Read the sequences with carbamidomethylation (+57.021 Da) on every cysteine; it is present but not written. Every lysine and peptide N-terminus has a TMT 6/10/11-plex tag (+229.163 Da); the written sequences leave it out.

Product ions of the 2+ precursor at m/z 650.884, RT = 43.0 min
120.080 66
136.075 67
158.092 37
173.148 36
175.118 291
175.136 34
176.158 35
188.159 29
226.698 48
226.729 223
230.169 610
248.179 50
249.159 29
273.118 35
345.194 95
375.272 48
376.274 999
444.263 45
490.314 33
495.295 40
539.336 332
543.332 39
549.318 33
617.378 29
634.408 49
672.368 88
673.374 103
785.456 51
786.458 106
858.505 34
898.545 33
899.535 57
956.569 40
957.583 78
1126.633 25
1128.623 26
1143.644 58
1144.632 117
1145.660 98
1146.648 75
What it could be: {"DVVELLLDR": "secure, 99%"}
PTMs: only the fixed ones
Matched intensity: 32%
Cleavages seen: 7 of 8
Order not fixed by the main ion series: L7-D8
Ion assignments: {"230.169": "intact tag", "175.118": "y1", "345.194": "b1", "672.368": "b4", "785.456": "b5", "444.263": "b2", "956.569": "y8", "543.332": "b3", "158.092": "y1-NH3", "273.118": "y2-NH3", "898.545": "b6", "1126.633": "b8"}

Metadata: The sample originates from Arabidopsis thaliana. Digestion enzyme: trypsin. The spectra come from Q Exactive, and fragmentation was by HCD.